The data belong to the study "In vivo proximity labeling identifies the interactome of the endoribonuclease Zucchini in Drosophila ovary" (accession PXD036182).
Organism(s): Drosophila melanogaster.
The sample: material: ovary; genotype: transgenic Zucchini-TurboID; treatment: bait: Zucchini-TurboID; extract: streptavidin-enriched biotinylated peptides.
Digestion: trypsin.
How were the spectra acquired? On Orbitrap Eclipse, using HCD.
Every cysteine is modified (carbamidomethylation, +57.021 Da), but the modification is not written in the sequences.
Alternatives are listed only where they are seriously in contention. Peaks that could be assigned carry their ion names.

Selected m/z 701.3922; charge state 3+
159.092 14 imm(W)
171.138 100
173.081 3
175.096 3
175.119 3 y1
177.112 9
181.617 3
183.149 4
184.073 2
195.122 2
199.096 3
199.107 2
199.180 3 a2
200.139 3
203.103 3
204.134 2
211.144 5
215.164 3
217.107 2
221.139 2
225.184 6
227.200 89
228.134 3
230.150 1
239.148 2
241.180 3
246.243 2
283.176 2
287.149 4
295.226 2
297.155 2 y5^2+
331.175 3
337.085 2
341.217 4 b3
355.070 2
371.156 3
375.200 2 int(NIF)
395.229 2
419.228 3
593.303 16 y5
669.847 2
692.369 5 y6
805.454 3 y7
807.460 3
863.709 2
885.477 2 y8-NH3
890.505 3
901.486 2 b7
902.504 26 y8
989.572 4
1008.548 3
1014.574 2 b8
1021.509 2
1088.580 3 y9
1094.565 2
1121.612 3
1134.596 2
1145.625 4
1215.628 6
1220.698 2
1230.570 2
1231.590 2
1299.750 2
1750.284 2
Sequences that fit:
* LLNIFWNLWPLVPTYGR (confidence 0.99)
Molecular formula: C105H152N24O22; Error: +1.6 ppm; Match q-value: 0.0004; Source protein: Protein purity of essence (poe, Q9VLT5); Residues: 3580-3596; Taxon: Drosophila melanogaster; Precursor neutral mass: 2101.155 Da; Order taken from the database: L1-N3, I4-N7, P13-G16